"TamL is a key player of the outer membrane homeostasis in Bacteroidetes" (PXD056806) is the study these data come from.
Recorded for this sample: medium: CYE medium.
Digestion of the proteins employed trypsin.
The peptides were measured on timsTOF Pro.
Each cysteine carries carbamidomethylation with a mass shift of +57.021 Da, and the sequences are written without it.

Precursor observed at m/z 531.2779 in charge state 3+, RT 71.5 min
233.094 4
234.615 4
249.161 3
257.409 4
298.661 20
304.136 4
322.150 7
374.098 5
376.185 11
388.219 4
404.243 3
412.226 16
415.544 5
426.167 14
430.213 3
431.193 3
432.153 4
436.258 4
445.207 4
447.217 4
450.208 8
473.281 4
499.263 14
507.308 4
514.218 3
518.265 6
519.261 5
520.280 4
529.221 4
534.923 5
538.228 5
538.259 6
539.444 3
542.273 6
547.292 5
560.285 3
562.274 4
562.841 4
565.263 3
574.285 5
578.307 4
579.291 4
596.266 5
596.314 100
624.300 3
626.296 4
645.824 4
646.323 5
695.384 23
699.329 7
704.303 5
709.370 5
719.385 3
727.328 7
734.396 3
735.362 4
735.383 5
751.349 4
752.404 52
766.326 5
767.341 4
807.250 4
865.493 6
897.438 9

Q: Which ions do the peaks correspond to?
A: y3 +HQK at 412.23; y4 +S at 499.26; y5 +P at 596.31; y5 2+ at 298.66; y6 +V at 695.38; y7 +G at 752.40; y8 +I at 865.49; y11 2+ +FDY at 645.82; b6 at 727.33; b8 +IG at 897.44; y5-H2O at 578.31; y5-NH3 at 579.29; y7-H2O at 734.40; y7-NH3 at 735.38; a6 at 699.33; int(PSH) at 322.15; int(IFD) at 376.19; int(FDY) at 426.17; int(PSHQ) at 450.21; y11 2+ isotope at 646.32

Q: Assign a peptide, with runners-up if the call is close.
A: TSIFDYIGVPSHQK (99%)

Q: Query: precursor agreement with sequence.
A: theoretical_mz=531.2753; error=+4.8 ppm.